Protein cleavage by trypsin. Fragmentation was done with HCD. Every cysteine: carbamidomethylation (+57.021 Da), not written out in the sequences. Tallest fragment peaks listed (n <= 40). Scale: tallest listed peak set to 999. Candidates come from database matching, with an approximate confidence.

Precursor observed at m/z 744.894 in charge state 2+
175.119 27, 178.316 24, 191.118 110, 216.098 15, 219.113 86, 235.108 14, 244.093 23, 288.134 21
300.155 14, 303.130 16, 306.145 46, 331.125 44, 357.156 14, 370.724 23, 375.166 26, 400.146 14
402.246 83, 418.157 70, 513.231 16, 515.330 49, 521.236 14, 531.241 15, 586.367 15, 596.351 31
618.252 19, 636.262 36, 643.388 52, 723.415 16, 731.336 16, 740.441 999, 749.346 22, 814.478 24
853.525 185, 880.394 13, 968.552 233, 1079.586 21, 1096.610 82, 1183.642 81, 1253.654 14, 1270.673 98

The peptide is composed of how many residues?
A total of 15 residues.

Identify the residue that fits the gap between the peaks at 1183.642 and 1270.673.
With a residue mass of 87.032, serine (S) matches the gap of 87.031.

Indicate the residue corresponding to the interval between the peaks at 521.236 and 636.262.
gap=115.026; residue=aspartate (D); residue mass=115.027

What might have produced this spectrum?
AFSSQDLPGAIGGIR
Confidence in the match: 99%

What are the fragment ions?
  175.119 y1
  191.118 a2
  216.098 int SQ
  219.113 b2
  235.108 int FS
  244.093 int QD
  288.134 b3-H2O
  303.130 int SSQ
  306.145 b3
  331.125 int SQD
  370.724 y8++
  375.166 b4-H2O
  402.246 y4
  418.157 int SSQD
  515.330 y5
  521.236 b5
  586.367 y6
  618.252 b6-H2O
  636.262 b6
  643.388 y7
  723.415 y8-NH3
  731.336 b7-H2O
  740.441 y8
  749.346 b7
  853.525 y9
  968.552 y10
  1079.586 y11-NH3
  1096.610 y11
  1183.642 y12
  1253.654 y13-NH3
  1270.673 y13